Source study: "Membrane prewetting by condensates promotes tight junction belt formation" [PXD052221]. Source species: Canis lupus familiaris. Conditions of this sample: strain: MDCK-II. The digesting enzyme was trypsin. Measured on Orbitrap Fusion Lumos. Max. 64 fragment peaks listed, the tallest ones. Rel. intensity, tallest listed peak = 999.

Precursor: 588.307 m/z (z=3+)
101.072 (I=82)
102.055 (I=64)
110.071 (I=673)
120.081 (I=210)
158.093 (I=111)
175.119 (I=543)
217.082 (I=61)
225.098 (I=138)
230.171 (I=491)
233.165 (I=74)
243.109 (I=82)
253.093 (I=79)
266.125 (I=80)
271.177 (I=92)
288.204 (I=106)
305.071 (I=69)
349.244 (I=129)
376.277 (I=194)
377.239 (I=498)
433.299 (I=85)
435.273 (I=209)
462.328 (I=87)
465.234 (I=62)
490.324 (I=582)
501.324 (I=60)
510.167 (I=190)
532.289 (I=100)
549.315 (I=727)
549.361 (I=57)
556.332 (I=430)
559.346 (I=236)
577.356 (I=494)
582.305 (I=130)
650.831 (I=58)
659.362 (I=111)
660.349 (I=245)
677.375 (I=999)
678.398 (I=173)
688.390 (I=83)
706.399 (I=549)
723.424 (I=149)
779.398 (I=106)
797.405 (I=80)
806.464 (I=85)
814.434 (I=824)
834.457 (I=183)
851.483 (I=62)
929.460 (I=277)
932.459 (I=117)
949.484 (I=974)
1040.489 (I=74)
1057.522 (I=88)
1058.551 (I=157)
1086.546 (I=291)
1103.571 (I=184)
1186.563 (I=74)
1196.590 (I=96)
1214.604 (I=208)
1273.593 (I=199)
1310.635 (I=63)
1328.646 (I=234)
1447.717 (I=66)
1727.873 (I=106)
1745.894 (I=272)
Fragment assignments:
  101.072 imm Q
  102.055 imm E
  110.071 imm H
  120.081 imm F
  158.093 y1-NH3
  175.119 y1
  217.082 int SE
  225.098 int DH-CO
  230.171 whole tag
  243.109 int QN
  253.093 int DH
  266.125 int HQ
  271.177 y2-NH3
  288.204 y2
  349.244 a1
  377.239 b1
  435.273 y3
  462.328 a2
  465.234 y7++
  490.324 b2
  532.289 y4-NH3
  549.315 y4
  549.361 a3
  559.346 b3-H2O
  577.356 b3
  582.305 parent-H2O+++
  660.349 y5-NH3
  677.375 y5
  688.390 b4-H2O
  706.399 b4
  797.405 y6-NH3
  806.464 a5
  814.434 y6
  834.457 b5
  929.460 y7
  932.459 b6-NH3
  949.484 b6
  1040.489 y8-NH3
  1057.522 y8
  1058.551 a7
  1086.546 b7
  1186.563 y9
  1196.590 b8-H2O
  1214.604 b8
  1273.593 y10
  1310.635 b9-H2O
  1328.646 b9
Best candidate: (tmt)-FISEQDHQNFLR
ID confidence: near certain, 99%
Next best: none
Modified residues: a TMT 6/10/11-plex tag on the N-terminus
Monoisotopic mass: 1761.9001 Da
Matched intensity: 83%
Bond coverage: 11 of 11
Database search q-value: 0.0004
Source protein: Heat shock protein 105 kDa (HSPH1, A0A8C0PBA6)